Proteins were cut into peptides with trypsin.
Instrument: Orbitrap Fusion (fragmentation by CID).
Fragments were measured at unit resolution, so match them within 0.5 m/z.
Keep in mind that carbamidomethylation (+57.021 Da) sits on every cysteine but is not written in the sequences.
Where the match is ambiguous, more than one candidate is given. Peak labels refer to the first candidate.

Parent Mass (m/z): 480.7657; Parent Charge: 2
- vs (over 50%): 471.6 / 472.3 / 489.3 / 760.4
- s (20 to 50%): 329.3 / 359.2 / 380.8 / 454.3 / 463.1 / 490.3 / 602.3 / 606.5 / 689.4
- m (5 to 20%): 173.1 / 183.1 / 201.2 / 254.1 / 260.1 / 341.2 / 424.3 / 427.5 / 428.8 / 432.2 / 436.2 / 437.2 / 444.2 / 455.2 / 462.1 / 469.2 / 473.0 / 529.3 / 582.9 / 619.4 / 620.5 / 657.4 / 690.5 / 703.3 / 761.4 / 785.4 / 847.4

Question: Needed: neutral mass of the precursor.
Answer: 959.517 Da, which is the difference m/z − 1.00728 multiplied by 2.

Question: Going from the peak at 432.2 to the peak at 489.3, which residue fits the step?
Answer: gap=57.1; residue=glycine (G); residue mass=57.0

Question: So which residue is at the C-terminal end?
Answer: R = arginine.

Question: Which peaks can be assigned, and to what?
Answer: 432.2: y3 +QER, 489.3: y4 +G, 602.3: y5 +I, 689.4: y6 +S, 760.4: y7 +A, 380.8: y7^2+, 847.4: y8 +S, 424.3: y8^2+, 201.2: b2 +LS, 359.2: b4 +AS, 529.3: b6 +IG, 657.4: b7 +Q, 183.1: b2-18, 254.1: b3-18, 341.2: b4-18, 454.3: b5-18, 173.1: a2, 471.6: parent-18^2+, 455.2: b5-18 iso1, 490.3: y4 iso1, 690.5: y6 iso1, 761.4: y7 iso1

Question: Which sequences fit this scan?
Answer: LSASIGQER (99%)

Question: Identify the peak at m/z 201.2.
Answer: The m/z 201.2 peak is b2, meaning the first 2 residues (LS), charge 1+.

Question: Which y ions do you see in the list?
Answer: y3, y4, y5, y6, y7 and y8.

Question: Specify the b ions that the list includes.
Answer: b2, b4, b6 and b7.

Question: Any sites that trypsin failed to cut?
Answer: None present.